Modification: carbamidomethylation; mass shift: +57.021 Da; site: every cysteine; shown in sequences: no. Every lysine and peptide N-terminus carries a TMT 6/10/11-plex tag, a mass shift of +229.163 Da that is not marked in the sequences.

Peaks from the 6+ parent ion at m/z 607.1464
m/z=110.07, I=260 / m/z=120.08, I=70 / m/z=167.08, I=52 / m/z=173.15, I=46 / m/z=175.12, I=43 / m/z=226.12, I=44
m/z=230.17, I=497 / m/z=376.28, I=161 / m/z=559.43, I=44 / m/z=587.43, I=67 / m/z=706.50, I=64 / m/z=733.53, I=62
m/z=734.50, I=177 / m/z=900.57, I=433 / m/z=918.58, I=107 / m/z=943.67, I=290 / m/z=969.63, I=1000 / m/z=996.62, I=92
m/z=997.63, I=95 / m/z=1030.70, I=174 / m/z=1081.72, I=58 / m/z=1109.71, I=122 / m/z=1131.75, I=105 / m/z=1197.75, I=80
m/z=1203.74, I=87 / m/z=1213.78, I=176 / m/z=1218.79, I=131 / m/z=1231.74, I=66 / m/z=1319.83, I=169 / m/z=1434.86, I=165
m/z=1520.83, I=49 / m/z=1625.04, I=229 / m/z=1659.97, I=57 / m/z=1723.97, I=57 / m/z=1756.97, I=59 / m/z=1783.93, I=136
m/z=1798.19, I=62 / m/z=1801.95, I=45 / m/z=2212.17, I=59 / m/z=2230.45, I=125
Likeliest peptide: KFPSPPHS[+79.9663]SNGHS[+79.9663]PQDTSTSPIKK
Confidence: very low
Alternative assignments: KFPSPPHSS[+79.9663]NGHS[+79.9663]PQDTSTSPIKK - very low; KFPS[+79.9663]PPHSSNGHS[+79.9663]PQDTSTSPIKK - very low; KFPSPPHS[+79.9663]S[+79.9663]NGHSPQDTSTSPIKK - very low
The fragments leave the site open.
Source protein: MYND-type zinc finger-containing chromatin reader ZMYND8 (ZMYND8, Q9ULU4)
Position in protein: 21-44
Protein's organism: Homo sapiens
Neutral mass: 3636.835 Da
Ions assigned under the best match:
m/z 110.07: immonium H
m/z 120.08: immonium F
m/z 226.12: int. PQ
m/z 230.17: intact tag
m/z 376.28: y1
m/z 559.43: a1
m/z 587.43: b1
m/z 706.50: a2
m/z 733.53: y2
m/z 734.50: b2
m/z 900.57: b4-H2O
m/z 918.58: b4
m/z 943.67: y4
m/z 997.63: b5-H2O
m/z 1030.70: y5
m/z 1131.75: y6
m/z 1218.79: y7
m/z 1231.74: b7-H2O
m/z 1319.83: y8
m/z 1434.86: y9
m/z 1659.97: y11

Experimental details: Sample source (organism): Homo sapiens. The sample: strain: iPSC line with NKX2-1 GFP and SFTPC tdTomato reporters; material: iPSC-derived alveolar epithelial type 2 cells; genotype: doxycycline-inducible KRAS G12D in AAVS1; extract: phosphopeptide enrichment; tmt mix: doxycycline vs vehicle. The protease used was trypsin. Instrument of acquisition: Q Exactive HF-X. Where isotope peaks gave a fragment's charge, it was converted to its singly charged m/z.